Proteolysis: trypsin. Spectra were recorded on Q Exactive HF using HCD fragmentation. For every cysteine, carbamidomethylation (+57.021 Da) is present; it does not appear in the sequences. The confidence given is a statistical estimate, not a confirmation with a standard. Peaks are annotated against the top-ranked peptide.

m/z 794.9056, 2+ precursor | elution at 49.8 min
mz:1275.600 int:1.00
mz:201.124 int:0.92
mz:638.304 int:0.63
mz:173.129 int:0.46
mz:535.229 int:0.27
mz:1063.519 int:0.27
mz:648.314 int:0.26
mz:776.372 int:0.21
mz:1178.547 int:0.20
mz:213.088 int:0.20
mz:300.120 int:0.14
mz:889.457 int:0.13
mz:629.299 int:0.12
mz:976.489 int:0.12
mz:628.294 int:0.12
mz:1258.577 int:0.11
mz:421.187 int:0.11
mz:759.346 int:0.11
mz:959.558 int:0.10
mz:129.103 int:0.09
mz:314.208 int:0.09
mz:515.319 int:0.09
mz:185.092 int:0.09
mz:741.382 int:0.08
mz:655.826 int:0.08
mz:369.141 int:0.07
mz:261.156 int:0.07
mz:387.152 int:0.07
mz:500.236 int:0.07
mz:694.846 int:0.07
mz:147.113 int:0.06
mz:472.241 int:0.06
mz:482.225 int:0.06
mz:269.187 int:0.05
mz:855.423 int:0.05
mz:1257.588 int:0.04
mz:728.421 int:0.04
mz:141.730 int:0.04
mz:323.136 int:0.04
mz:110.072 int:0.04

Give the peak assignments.
147.113 [y1], 261.156 [y2], 421.187 [y3], 535.229 [y4], 648.314 [y5], 776.372 [y6], 889.457 [y7], 976.489 [y8], 1063.519 [y9], 1178.547 [y10], 1275.600 [y11], 638.304 [y11^2], 694.846 [y12^2], 201.124 [b2], 314.208 [b3], 129.103 [y1-H2O], 759.346 [y6-NH3], 1257.588 [y11-H2O], 1258.577 [y11-NH3], 629.299 [y11-H2O^2], 173.129 [a2], 185.092 [int(PD-CO)], 213.088 [int(PD)], 300.120 [int(PDS)], 387.152 [int(PDSS)], 500.236 [int(PDSSL)], 628.294 [int(PDSSLQ)]

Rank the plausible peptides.
SLIPDSSLQLNCNK
Match confidence: high

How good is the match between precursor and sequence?
The calculated m/z comes out at 794.9036, for an error of +2.5 ppm.

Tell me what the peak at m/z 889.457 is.
The signal at m/z 889.457 corresponds to y7, namely the last 7 residues (LQLNCNK), charge 1+.

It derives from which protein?
Uncharacterized protein LOC116287120 isoform X1 (LOC116287120, A0A6P8HAU2, Actinia tenebrosa), residues 228 to 241.